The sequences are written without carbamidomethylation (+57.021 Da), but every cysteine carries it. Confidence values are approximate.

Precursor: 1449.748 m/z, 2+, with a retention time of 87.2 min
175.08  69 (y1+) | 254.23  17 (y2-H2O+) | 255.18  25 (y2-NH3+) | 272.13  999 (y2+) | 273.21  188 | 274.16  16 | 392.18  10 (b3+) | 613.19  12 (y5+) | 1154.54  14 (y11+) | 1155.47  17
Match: DYLVVATTRPETILGDTGVAVNPEDPR
Estimated probability: 30%
Alternatives: DYLVVATTRPETLLGDTGVAVNPEDPR (confidence 30%)
The sequence fits with Ile and with Leu.

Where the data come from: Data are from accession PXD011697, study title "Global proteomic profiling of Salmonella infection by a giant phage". Organism: Salmonella phage SPN3US. Conditions of this sample: material: cells; medium: M9CA medium with glucose. Protease for the digest: trypsin. The mass spectrometer was Orbitrap Fusion Lumos. Fragments were measured at unit resolution, so match them within 0.5 m/z.